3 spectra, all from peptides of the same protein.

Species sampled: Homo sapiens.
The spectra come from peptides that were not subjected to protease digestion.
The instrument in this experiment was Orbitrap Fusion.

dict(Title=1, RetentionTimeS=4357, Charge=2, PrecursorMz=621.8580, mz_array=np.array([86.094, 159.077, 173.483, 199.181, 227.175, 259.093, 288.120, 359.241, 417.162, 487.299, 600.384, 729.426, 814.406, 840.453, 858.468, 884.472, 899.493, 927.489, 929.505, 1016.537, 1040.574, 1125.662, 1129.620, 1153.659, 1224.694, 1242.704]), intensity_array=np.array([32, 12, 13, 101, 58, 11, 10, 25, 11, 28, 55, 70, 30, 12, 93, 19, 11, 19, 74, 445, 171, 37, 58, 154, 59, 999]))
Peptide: ILSAEELQRLA (high, 99%)
Annotated peaks: y3 (359.241); y4 (487.299); y5 (600.384); y6 (729.426); y7 (858.468); y8 (929.505); y9 (1016.537); y10 (1129.620); b2 (227.175); b8 (884.472); b9 (1040.574); b10 (1153.659); y7-H2O (840.453); a2 (199.181); a10 (1125.662); parent (1242.704); internal-SA (159.077); internal-EE (259.093); internal-SAE (288.120); internal-SAEE (417.162)

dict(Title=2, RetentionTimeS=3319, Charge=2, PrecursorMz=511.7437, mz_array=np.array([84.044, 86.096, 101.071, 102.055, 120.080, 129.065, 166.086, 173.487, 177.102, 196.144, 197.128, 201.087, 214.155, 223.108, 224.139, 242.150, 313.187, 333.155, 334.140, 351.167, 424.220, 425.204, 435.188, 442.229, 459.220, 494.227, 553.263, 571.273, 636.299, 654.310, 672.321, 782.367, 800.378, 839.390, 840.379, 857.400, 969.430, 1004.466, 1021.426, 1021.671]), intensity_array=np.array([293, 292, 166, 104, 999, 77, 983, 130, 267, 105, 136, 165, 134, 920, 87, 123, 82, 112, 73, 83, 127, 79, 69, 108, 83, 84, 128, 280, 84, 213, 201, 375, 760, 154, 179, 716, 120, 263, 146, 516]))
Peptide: QLAEETQGF (high, 99%)
Annotated peaks: y1 (166.086); y2 (223.108); y3 (351.167); b2 (242.150); b3 (313.187); b4 (442.229); b5 (571.273); b6 (672.321); b7 (800.378); b8 (857.400); y3-H2O (333.155); y3-NH3 (334.140); y4-NH3 (435.188); b2-H2O (224.139); b4-H2O (424.220); b4-NH3 (425.204); b5-H2O (553.263); b6-H2O (654.310); b7-H2O (782.367); b8-H2O (839.390); b8-NH3 (840.379); a1 (101.071); a2 (214.155); internal-AE (201.087); immonium E-H2O (84.044); immonium L/I (86.096); immonium E (102.055); immonium F (120.080)

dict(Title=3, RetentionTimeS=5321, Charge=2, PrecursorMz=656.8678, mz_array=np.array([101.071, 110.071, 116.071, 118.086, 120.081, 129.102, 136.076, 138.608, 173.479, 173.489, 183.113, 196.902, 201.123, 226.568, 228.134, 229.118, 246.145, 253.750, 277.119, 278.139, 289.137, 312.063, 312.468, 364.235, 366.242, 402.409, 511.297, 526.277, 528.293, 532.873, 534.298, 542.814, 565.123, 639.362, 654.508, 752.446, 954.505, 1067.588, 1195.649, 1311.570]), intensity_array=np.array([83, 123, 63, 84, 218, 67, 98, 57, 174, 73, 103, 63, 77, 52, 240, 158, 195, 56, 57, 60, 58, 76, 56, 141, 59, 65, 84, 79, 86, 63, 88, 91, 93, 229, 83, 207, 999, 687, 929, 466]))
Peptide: ILHFQISDIQV (high, 99%)
Annotated peaks: y1 (118.086); y2 (246.145); b3 (364.235); b5 (639.362); b6 (752.446); b8 (954.505); b9 (1067.588); b9++ (534.298); b10 (1195.649); y2-H2O (228.134); y2-NH3 (229.118); internal-IS-H2O (183.113); internal-IS (201.123); internal-LHFQ (526.277); immonium Q (101.071); immonium H (110.071); immonium F (120.081)

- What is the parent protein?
  Plectin (PLEC, Q15149).